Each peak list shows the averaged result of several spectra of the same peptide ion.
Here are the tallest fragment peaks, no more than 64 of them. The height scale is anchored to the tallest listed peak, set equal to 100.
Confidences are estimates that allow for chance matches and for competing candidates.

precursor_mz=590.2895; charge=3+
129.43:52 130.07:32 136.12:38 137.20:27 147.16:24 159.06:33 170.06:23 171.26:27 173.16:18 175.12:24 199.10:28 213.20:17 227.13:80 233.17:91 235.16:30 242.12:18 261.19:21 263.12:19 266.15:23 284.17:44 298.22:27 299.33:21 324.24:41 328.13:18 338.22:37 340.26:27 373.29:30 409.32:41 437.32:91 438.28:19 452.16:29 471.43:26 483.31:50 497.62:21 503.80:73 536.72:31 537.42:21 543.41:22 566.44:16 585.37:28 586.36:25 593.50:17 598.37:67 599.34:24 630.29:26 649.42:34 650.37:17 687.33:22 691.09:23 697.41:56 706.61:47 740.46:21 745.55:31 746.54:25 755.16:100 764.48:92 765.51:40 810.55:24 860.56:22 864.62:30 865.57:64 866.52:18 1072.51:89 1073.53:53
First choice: FLPPEIPDDFDAQHK - 0.99
Elemental formula: C82H117N19O25; Explained intensity: 45%; Bond coverage: 10 of 14; Residues whose order the peaks leave open: F1-L2, P4-E5, P7-D8, A12-Q13
Peak labels:
129.43 52 ?
130.07 32 ?
136.12 38 ?
137.20 27 ?
147.16 24 y1
159.06 33 ?
170.06 23 ?
171.26 27 ?
173.16 18 ?
175.12 24 ?
199.10 28 ?
213.20 17 ?
227.13 80 ?
233.17 91 a2
235.16 30 ?
242.12 18 ?
261.19 21 b2
263.12 19 ?
266.15 23 ?
284.17 44 y2
298.22 27 ?
299.33 21 ?
324.24 41 ?
328.13 18 ?
338.22 37 ?
340.26 27 b3-H2O
373.29 30 y6^2
409.32 41 ?
437.32 91 b4-H2O
438.28 19 b4-H2O M+1
452.16 29 ?
471.43 26 y12^3
483.31 50 y4
497.62 21 ?
503.80 73 y13^3 or b9-H2O^2
536.72 31 y9^2
537.42 21 ?
543.41 22 ?
566.44 16 ?
585.37 28 ?
586.36 25 ?
593.50 17 y10^2
598.37 67 y5
599.34 24 y5 M+1
630.29 26 ?
649.42 34 ?
650.37 17 ?
687.33 22 ?
691.09 23 ?
697.41 56 b6
706.61 47 y12^2
740.46 21 ?
745.55 31 y6
746.54 25 ?
755.16 100 y13^2
764.48 92 ?
765.51 40 ?
810.55 24 ?
860.56 22 y7
864.62 30 ?
865.57 64 ?
866.52 18 ?
1072.51 89 y9
1073.53 53 y9 M+1

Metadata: The origin of the sample is Zea mays. Precursor fragmentation: HCD. Fragment m/z values are accurate only to about 0.5.